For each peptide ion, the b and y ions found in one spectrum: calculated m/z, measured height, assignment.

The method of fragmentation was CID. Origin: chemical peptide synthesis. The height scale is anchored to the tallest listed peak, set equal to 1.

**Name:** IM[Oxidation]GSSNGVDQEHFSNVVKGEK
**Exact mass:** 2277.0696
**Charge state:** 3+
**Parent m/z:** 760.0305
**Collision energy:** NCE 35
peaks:
261.13|0.020 b2, 276.16|0.002 y2, 280.67|0.001 y5++, 318.15|0.006 b3, 330.21|0.001 y6++, 333.18|0.019 y3,
387.23|0.003 y7++, 405.18|0.006 b4, 430.75|0.003 y8++, 461.27|0.009 y4, 492.21|0.001 b5, 504.28|0.004 y9++,
560.34|0.011 y5, 572.81|0.020 y10++, 606.26|0.009 b6, 636.27|0.011 b12++, 637.33|0.003 y11++, 659.41|0.008 y6,
663.28|0.008 b7, 701.36|0.049 y12++, 709.80|0.009 b13++, 753.32|0.001 b14++, 762.35|0.002 b8, 773.45|0.006 y7,
808.41|0.015 y14++, 810.34|0.006 b15++, 836.92|0.080 y15++, 859.88|0.009 b16++, 860.48|0.028 y8, 877.37|0.017 b9,
893.94|0.063 y16++, 909.41|0.010 b17++, 937.46|0.116 y17++, 973.46|0.005 b18++, 980.97|0.105 y18++, 1001.97|0.052 b19++,
1005.43|0.003 b10, 1007.55|0.016 y9, 1009.48|1.000 y19++, 1066.49|0.014 b20++, 1083.00|0.074 y20++, 1134.47|0.003 b11,
1144.61|0.013 y10, 1271.53|0.001 b12, 1273.65|0.006 y11, 1401.71|0.010 y12, 1418.60|0.001 b13, 1516.74|0.002 y13
$$$$

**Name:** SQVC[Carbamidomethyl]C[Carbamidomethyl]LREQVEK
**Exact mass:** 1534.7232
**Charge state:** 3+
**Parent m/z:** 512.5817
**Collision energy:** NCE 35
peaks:
147.11|0.001 y1, 188.12|0.002 y3++, 216.10|0.104 b2, 252.14|0.001 y4++, 276.16|0.001 y2, 315.17|0.025 b3,
375.22|0.002 y3, 394.72|0.005 y6++, 451.26|0.006 y7++, 452.71|0.003 b7++, 475.20|0.004 b4, 503.28|0.027 y4,
517.23|0.001 b8++, 531.27|0.022 y8++, 581.26|0.003 b9++, 611.29|0.298 y9++, 630.79|0.006 b10++, 632.33|0.003 y5,
635.23|0.001 b5, 660.82|1.000 y10++, 695.32|0.008 b11++, 724.85|0.004 y11++, 748.31|0.002 b6, 788.43|0.001 y6,
904.41|0.001 b7, 1161.51|0.001 b9
$$$$

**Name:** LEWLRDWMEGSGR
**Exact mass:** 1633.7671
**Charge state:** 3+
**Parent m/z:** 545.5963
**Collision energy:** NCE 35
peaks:
160.09|0.006 y3++, 175.12|0.083 y1, 232.14|0.011 y2, 243.13|0.195 b2, 253.12|0.028 y5++, 318.64|0.066 y6++,
319.17|0.020 y3, 349.70|0.017 b5++, 376.19|0.186 y4, 407.22|0.061 b6++, 411.68|0.056 y7++, 429.21|0.049 b3,
469.20|0.035 y8++, 500.26|0.211 b7++, 505.24|0.304 y5, 565.78|0.141 b8++, 603.79|0.126 y10++, 630.30|0.133 b9++,
636.28|0.116 y6, 696.83|1.000 y11++, 698.40|0.231 b5, 702.32|0.071 b11++, 730.84|0.031 b12++, 761.35|0.065 y12++,
813.43|0.045 b6, 822.36|0.024 y7, 937.38|0.010 y8, 999.50|0.027 b7, 1130.55|0.019 b8, 1316.61|0.001 b10
$$$$

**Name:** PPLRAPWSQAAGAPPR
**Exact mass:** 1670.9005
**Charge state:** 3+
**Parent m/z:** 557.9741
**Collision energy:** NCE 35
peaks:
175.12|0.030 y1, 185.12|0.037 y3++, 195.11|0.013 b2, 220.63|0.003 y4++, 232.65|0.005 b4++, 249.15|0.001 y5++,
268.17|0.018 b5++, 272.17|0.016 y2, 308.20|0.025 b3, 316.70|0.003 b6++, 320.18|0.015 y7++, 369.22|0.283 y3,
384.21|0.035 y8++, 409.74|0.127 b7++, 427.73|0.023 y9++, 440.26|0.107 y4, 453.25|0.094 b8++, 464.30|0.123 b4,
497.28|1.000 y5, 517.28|0.448 b9++, 520.77|0.131 y10++, 535.34|0.185 b5, 552.80|0.263 b10++, 568.32|0.560 y6,
569.29|0.212 y11++, 588.32|0.489 b11++, 616.83|0.171 b12++, 639.36|0.356 y7, 652.35|0.193 b13++, 682.86|0.029 y13++,
700.88|0.049 b14++, 739.40|0.179 y14++, 749.40|0.004 b15++, 767.42|0.054 y8, 787.93|0.971 y15++, 818.47|0.098 b7,
854.45|0.050 y9, 905.50|0.057 b8, 1033.56|0.030 b9, 1040.53|0.003 y10, 1104.59|0.016 b10, 1175.63|0.002 b11,
1232.65|0.002 b12, 1303.69|0.008 b13
$$$$

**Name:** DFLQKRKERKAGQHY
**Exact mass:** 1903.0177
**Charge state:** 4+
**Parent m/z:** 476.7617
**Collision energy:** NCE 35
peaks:
182.08|0.048 y1, 224.10|0.001 y3++, 235.12|0.171 y6+++, 263.10|0.035 b2, 287.16|0.002 y7+++, 288.13|0.001 y5++,
306.18|0.001 b7+++, 316.67|0.001 b5++, 319.14|0.009 y2, 330.17|0.006 y8+++, 349.20|0.002 b8+++, 352.18|0.004 y6++,
376.19|0.006 b3, 394.72|0.009 b6++, 401.23|0.012 b9+++, 424.90|0.098 y10+++, 430.23|0.012 y7++, 443.93|0.087 b10+++,
510.29|0.173 y12+++, 523.29|0.013 b8++, 529.30|0.016 b13+++, 547.98|1.000 y13+++, 558.80|0.027 y9++, 575.26|0.699 y5,
597.00|0.052 y14+++, 601.34|0.017 b9++, 632.34|0.009 b5, 665.39|0.005 b10++, 703.35|0.006 y6, 729.42|0.001 b12++,
764.93|0.002 y12++, 788.44|0.001 b6, 793.45|0.010 b13++, 821.47|0.001 y13++, 916.54|0.001 b7, 1045.58|0.001 b8,
1116.59|0.001 y9
$$$$

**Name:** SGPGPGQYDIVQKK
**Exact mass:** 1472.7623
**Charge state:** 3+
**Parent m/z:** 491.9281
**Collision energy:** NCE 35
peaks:
145.06|0.019 b2, 147.11|0.002 y1, 202.14|0.002 y3++, 242.11|0.016 b3, 251.67|0.004 y4++, 275.21|0.003 y2,
299.14|0.061 b4, 308.21|0.047 y5++, 365.73|0.005 y6++, 396.19|0.006 b5, 403.27|0.009 y3, 447.26|0.009 y7++,
453.21|0.004 b6, 502.33|0.013 y4, 511.29|0.003 y8++, 539.80|0.014 y9++, 581.27|0.005 b7, 588.32|0.469 y10++,
615.42|0.016 y5, 616.84|0.158 y11++, 665.36|1.000 y12++, 693.87|0.057 y13++, 730.45|0.005 y6, 744.33|0.002 b8,
859.36|0.005 b9, 893.51|0.002 y7, 972.44|0.002 b10, 1071.51|0.001 b11, 1078.59|0.001 y9, 1199.57|0.001 b12
$$$$

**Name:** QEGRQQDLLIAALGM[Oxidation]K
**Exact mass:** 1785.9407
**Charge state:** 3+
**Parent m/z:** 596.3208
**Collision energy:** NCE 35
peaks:
236.12|0.005 b4++, 258.11|0.023 b2, 268.15|0.003 y5++, 294.15|0.046 y2, 300.15|0.027 b5++, 315.13|0.003 b3,
351.17|0.322 y3, 360.21|0.099 y7++, 364.18|0.019 b6++, 416.75|0.065 y8++, 421.69|0.050 b7++, 464.25|0.267 y4,
471.23|0.049 b4, 473.29|0.029 y9++, 478.23|0.230 b8++, 530.81|0.052 y10++, 534.78|0.509 b9++, 535.29|0.770 y5,
591.32|0.046 b10++, 599.29|0.006 b5, 606.33|0.731 y6, 626.84|0.255 b11++, 658.87|0.021 y12++, 662.35|0.433 b12++,
719.41|1.000 y7, 736.92|0.015 y13++, 747.41|0.070 b14++, 765.43|0.193 y14++, 820.92|0.126 b15++, 829.95|0.028 y15++,
832.50|0.214 y8, 842.38|0.016 b7, 945.58|0.062 y9, 955.46|0.034 b8, 1060.61|0.019 y10, 1068.54|0.030 b9,
1181.63|0.003 b10, 1252.66|0.002 b11, 1323.70|0.007 b12
$$$$

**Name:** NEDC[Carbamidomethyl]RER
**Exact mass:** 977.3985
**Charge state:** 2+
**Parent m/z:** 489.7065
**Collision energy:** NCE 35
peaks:
175.12|0.098 y1, 244.09|0.031 b2, 304.16|0.044 y2, 310.65|1.000 y4++, 359.12|0.046 b3, 368.16|0.310 y5++,
402.65|0.011 b6++, 432.69|0.032 y6++, 460.26|0.025 y3, 519.15|0.003 b4, 620.29|0.027 y4, 675.25|0.047 b5,
735.32|0.021 y5, 804.29|0.120 b6, 864.36|0.001 y6
$$$$

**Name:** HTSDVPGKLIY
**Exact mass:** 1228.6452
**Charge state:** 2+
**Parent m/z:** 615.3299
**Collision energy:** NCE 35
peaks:
182.08|0.030 y1, 239.11|0.021 b2, 295.17|1.000 y2, 297.19|0.017 y5++, 319.15|0.003 b6++, 395.25|0.029 y7++,
408.25|0.030 y3, 441.17|0.032 b4, 468.25|0.791 b9++, 496.28|0.004 y9++, 524.79|0.357 b10++, 536.34|0.003 y4,
540.24|0.102 b5, 546.80|0.093 y10++, 593.37|0.054 y5, 637.29|0.002 b6, 690.42|0.054 y6, 694.32|0.005 b7,
789.49|0.024 y7, 822.41|0.027 b8, 904.51|0.003 y8, 935.49|0.632 b9, 991.55|0.035 y9, 1048.58|0.072 b10,
1092.59|0.010 y10
$$$$

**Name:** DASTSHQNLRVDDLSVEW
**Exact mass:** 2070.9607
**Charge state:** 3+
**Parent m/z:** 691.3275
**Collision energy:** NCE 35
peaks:
205.10|0.053 y1, 274.10|0.002 b3, 300.12|0.003 b6++, 334.14|0.078 y2, 364.15|0.001 b7++, 375.15|0.003 b4,
421.18|0.004 b8++, 433.21|0.014 y3, 462.18|0.003 b5, 477.72|0.008 b9++, 520.24|0.027 y4, 555.77|0.010 b10++,
599.24|0.010 b6, 605.30|0.017 b11++, 616.32|0.014 y10++, 633.32|0.063 y5, 662.82|0.049 b12++, 673.34|0.091 y11++,
720.33|0.022 b13++, 727.30|0.013 b7, 737.37|0.013 y12++, 748.35|0.013 y6, 776.87|0.091 b14++, 820.39|0.125 b15++,
841.34|0.009 b8, 849.42|0.012 y14++, 863.38|0.013 y7, 869.92|0.848 b16++, 934.44|1.000 b17++, 943.46|0.023 y16++,
954.43|0.003 b9, 962.45|0.005 y8, 1110.53|0.001 b10, 1118.55|0.002 y9, 1209.60|0.002 b11, 1231.63|0.001 y10,
1324.62|0.001 b12, 1439.65|0.001 b13
$$$$

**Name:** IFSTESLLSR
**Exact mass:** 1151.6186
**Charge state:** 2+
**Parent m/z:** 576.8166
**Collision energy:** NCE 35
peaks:
175.12|0.019 y1, 261.16|0.242 b2, 262.15|0.121 y2, 288.18|0.055 y5++, 348.19|0.088 b3, 375.24|0.134 y3,
403.22|0.056 y7++, 446.74|0.084 y8++, 449.24|0.023 b4, 488.32|0.079 y4, 575.35|0.001 y5, 665.31|0.020 b6,
704.39|0.105 y6, 778.40|0.054 b7, 805.44|0.118 y7, 891.48|0.079 b8, 892.47|1.000 y8, 978.51|0.019 b9,
1039.54|0.045 y9
$$$$

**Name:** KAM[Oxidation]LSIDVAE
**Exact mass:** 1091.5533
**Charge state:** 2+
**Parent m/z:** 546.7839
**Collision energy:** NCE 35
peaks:
200.14|0.006 b2, 219.10|0.355 y2, 274.15|0.001 b5++, 318.17|0.033 y3, 347.17|0.036 b3, 388.20|0.027 b7++,
433.19|0.141 y4, 437.74|0.264 b8++, 460.26|0.091 b4, 473.26|0.761 b9++, 633.31|0.059 y6, 660.37|0.234 b6,
746.39|0.058 y7, 775.40|0.143 b7, 874.47|1.000 b8, 893.43|0.006 y8, 945.51|0.935 b9, 964.47|0.004 y9
$$$$

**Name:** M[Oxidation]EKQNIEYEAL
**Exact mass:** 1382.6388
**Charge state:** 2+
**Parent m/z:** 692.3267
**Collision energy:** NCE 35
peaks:
203.14|0.010 y2, 277.09|0.009 b2, 324.14|0.001 b5++, 332.18|0.026 y3, 380.69|0.003 b6++, 405.18|0.015 b3,
445.21|0.021 b7++, 495.24|0.070 y4, 526.74|0.117 b8++, 533.24|0.018 b4, 554.29|0.003 y9++, 591.26|0.606 b9++,
624.29|0.096 y5, 626.78|1.000 b10++, 647.28|0.025 b5, 737.37|0.010 y6, 760.37|0.224 b6, 851.41|0.007 y7,
889.41|0.206 b7, 979.47|0.007 y8, 1052.47|0.117 b8, 1107.57|0.012 y9, 1181.51|0.071 b9, 1236.61|0.001 y10,
1252.55|0.006 b10
$$$$